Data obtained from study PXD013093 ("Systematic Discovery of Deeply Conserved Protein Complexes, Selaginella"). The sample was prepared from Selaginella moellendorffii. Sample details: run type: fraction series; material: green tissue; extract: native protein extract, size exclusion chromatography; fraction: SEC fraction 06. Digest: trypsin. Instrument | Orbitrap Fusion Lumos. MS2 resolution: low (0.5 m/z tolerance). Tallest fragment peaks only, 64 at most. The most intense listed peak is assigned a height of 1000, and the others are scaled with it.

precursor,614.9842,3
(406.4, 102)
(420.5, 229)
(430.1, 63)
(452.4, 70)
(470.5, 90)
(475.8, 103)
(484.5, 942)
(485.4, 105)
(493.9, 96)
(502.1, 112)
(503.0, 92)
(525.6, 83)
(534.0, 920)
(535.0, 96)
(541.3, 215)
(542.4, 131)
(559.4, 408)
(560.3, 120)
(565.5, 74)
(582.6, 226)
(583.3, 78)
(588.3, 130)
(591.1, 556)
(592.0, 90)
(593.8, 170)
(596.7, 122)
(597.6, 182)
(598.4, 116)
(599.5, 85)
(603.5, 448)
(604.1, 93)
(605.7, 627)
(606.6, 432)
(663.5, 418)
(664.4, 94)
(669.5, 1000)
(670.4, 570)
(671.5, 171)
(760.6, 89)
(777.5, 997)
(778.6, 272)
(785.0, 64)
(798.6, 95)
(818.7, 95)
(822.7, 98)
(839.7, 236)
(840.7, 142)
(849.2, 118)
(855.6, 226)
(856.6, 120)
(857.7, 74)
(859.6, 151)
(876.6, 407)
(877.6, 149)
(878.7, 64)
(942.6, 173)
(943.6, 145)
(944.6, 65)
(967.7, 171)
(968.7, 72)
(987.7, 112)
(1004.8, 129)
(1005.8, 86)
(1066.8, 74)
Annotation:
| m/z | ion |
|---|---|
| 663.5 | y7 |
| 777.5 | y8 |
| 876.6 | y9 |
| 1004.8 | y10 |
| 559.4 | y11++ |
| 597.6 | b5 |
| 839.7 | b7 |
| 420.5 | b7++ |
| 967.7 | b8 |
| 484.5 | b8++ |
| 1066.8 | b9 |
| 534.0 | b9++ |
| 591.1 | b10++ |
| 859.6 | y9-NH3 |
| 822.7 | y15++ or b7-NH3 |
| 849.2 | b16++ or y16-H2O++ |
| 664.4 | y7 13C |
| 778.6 | y8 13C |
| 840.7 | b7 13C |
| 877.6 | y9 13C |
| 968.7 | b8 13C |
| 1005.8 | y10 13C |
Ranked matches:
1. KAHLM[+15.9949]EIQVNGGTTAEK (almost certain)
PTMs: oxidation on M5
Theoretical neutral mass: 1841.9305 Da
Mass error: +0.1 ppm
Share of listed intensity explained: 49%
Bond coverage: 6 of 16
Observed mass: 1841.931 Da
Stretches of unproven order: K1-M5, G11-K17